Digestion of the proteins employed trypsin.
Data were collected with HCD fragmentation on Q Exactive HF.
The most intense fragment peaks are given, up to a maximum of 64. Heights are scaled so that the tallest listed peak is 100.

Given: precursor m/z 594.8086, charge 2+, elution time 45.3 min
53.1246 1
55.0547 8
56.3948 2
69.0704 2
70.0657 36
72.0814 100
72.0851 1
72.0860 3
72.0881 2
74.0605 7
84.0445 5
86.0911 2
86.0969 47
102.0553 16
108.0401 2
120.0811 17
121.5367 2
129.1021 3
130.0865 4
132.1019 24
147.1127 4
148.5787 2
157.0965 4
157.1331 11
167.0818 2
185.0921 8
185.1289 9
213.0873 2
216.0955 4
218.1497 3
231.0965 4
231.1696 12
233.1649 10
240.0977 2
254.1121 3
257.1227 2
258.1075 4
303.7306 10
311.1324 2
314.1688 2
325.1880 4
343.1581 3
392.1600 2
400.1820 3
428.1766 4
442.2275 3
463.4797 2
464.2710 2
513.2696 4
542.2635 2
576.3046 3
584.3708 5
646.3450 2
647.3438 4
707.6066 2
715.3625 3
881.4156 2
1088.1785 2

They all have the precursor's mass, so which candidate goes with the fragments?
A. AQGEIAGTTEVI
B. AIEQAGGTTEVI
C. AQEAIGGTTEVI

B, sequence AIEQAGGTTEVI.

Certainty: confident
Matched peaks: 132.1019 y1 | 231.1696 y2 | 185.1289 b2 | 314.1688 b3 | 442.2275 b4 | 513.2696 b5 | 157.1331 a2 | 213.0873 TE-18 internal | 216.0955 GGT internal | 231.0965 TE internal | 240.0977 EQ-18 internal | 257.1227 QAG internal | 258.1075 EQ internal | 72.0814 imm. V | 74.0605 imm. T | 84.0445 imm. E-18 | 86.0969 imm. L/I | 102.0553 imm. E